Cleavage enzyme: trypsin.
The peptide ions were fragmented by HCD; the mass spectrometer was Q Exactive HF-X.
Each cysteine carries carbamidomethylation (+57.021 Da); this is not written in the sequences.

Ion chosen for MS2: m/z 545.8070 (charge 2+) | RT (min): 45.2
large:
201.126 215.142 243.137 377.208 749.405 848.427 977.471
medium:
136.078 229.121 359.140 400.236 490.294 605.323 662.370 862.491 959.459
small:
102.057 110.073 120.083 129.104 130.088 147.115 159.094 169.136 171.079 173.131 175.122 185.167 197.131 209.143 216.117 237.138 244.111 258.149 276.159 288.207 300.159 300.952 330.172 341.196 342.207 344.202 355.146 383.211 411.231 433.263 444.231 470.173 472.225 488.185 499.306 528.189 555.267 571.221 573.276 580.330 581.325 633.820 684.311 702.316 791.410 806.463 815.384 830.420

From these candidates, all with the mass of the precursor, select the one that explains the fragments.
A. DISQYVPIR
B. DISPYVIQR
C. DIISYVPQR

DIISYVPQR (C).

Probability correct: 0.99
Peaks accounted for:
175.122 → y1
400.236 → y3
499.306 → y4
662.370 → y5
749.405 → y6
862.491 → y7
229.121 → b2
342.207 → b3
383.211 → y3-NH3
411.231 → b4-H2O
201.126 → a2
136.078 → Y immonium
Looks chimeric with: IEGWDITEK/2 at m/z 545.78, with y1 147.115, b2 243.137, y2 276.159, b3 300.159, y3 377.208, y4 490.294, y5 605.323, y6 791.410, y7 848.427, y8 977.471